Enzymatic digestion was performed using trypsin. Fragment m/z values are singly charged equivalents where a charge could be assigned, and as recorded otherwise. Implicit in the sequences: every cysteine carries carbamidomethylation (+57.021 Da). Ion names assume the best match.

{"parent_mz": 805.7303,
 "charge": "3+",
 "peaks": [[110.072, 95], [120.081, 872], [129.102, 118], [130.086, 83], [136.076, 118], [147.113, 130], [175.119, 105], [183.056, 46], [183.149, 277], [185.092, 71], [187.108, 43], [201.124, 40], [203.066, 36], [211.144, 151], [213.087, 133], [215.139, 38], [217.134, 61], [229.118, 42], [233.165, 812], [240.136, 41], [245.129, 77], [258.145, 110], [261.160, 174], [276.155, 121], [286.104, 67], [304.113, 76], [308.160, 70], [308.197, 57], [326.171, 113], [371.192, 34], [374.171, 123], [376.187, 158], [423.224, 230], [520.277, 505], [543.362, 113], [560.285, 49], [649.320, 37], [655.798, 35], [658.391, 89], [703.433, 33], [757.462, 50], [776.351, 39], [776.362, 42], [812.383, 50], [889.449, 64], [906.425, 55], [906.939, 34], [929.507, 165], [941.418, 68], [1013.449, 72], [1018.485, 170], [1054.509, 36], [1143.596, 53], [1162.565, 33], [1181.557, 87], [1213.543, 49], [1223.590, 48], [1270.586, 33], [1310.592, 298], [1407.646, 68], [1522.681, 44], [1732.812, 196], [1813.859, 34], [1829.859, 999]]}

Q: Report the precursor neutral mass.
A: In daltons, 2414.169, from (m/z − 1.00728) × 3.

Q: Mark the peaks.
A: 147.11 (y1), 276.16 (y2), 423.22 (y3), 520.28 (y4), 649.32 (y5), 812.38 (y6), 941.42 (y7), 1054.51 (y8), 1270.59 (y10), 1407.65 (y11), 1522.68 (y12), 1732.81 (y14), 1829.86 (y15), 261.16 (b2), 376.19 (b3), 129.10 (y1-H2O), 130.09 (y1-NH3), 258.15 (y2-H2O), 906.43 (y15-H2O++), 233.17 (a2), 183.15 (internal PL-CO), 185.09 (internal DP-CO), 201.12 (internal ID-CO), 211.14 (internal PL), 213.09 (internal DP), 217.13 (internal PF-CO), 229.12 (internal ID), 245.13 (internal PF), 308.20 (internal PLP), 326.17 (internal IDP), 374.17 (internal EPF), 560.29 (internal PPIDH), 110.07 (Imm-H), 120.08 (Imm-F), 136.08 (Imm-Y)

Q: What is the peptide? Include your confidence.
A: FIDPLPPIDHSEIEYEPFEK
Posterior probability: 99%

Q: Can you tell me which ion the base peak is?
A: m/z 1829.859 is y15: the last 15 residues (PPIDHSEIEYEPFEK), charge 1+.

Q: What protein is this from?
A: RNA helicase (LOC118269051, A0A9R0F0L9, Spodoptera frugiperda), residues 206 to 225 (not unique: other genes encoding it, 1).

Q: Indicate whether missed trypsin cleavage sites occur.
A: The peptide contains none.

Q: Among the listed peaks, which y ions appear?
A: y1, y2, y3, y4, y5, y6, y7, y8, y10, y11, y12, y14 and y15.